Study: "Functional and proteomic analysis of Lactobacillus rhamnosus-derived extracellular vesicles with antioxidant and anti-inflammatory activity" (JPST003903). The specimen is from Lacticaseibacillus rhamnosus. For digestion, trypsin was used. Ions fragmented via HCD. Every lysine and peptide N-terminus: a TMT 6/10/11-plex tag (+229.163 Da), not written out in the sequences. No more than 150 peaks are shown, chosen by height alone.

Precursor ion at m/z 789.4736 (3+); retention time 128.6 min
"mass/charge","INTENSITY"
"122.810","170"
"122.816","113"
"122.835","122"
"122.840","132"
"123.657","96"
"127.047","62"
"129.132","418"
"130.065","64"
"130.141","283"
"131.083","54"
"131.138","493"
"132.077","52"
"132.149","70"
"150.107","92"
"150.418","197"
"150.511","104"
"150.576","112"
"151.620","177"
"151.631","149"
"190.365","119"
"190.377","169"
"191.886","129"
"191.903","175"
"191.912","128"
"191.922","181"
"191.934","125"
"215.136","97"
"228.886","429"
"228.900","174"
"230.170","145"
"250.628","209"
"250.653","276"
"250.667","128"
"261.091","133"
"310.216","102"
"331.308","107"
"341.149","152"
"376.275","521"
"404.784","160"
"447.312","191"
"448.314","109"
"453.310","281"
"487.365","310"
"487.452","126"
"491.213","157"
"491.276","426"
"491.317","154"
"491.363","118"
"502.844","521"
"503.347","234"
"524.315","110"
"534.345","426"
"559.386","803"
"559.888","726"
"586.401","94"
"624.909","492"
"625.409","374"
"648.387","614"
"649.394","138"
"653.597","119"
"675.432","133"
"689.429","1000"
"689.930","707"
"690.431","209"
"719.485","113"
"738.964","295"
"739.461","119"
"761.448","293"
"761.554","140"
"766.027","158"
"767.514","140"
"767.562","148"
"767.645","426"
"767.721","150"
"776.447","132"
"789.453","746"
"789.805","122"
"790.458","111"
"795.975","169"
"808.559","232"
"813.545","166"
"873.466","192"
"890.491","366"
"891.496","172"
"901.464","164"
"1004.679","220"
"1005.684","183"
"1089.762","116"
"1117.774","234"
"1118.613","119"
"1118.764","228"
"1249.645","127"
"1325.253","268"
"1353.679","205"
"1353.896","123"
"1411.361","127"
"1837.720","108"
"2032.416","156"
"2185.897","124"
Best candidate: RPVILPVIMEVNQNSAK 0.99
Chemical formula: C100[13C]8H186N26[15N]2O28S
Calculated monoisotopic mass: 2365.3921 Da
Precursor error: +2.9 ppm
Matched intensity: 52%
Cleavages seen: 12 of 16
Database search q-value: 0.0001
Protein's organism: Lacticaseibacillus rhamnosus
Precursor neutral mass: 2365.399 Da
Residues whose order the peaks leave open: R1-L5
Marked peaks:
reporter ion 129.132
reporter ion 130.141
reporter ion 131.138
cleaved tag 230.170
ME internal 261.091
y1 376.275
b5 2+ 404.784
y2 447.312
y2 M+1 448.314
b6 2+ 453.310
b7 2+ 502.844
b7 2+ M+1 503.347
y3 534.345
b8 2+ 559.386
b8 2+ M+1 559.888
b9 2+ 624.909
b9 2+ M+1 625.409
y4 648.387
y4 M+1 649.394
b10 2+ 689.429
b10 2+ M+1 689.930
b10 2+ M+2 690.431
b11 2+ 738.964
b11 2+ M+1 739.461
y5 776.447
b12 2+ 795.975
b5 808.559
y6-NH3 873.466
y6 890.491
y6 M+1 891.496
b7 1004.679
b7 M+1 1005.684
b8 1117.774
y8 1118.613
y9 1249.645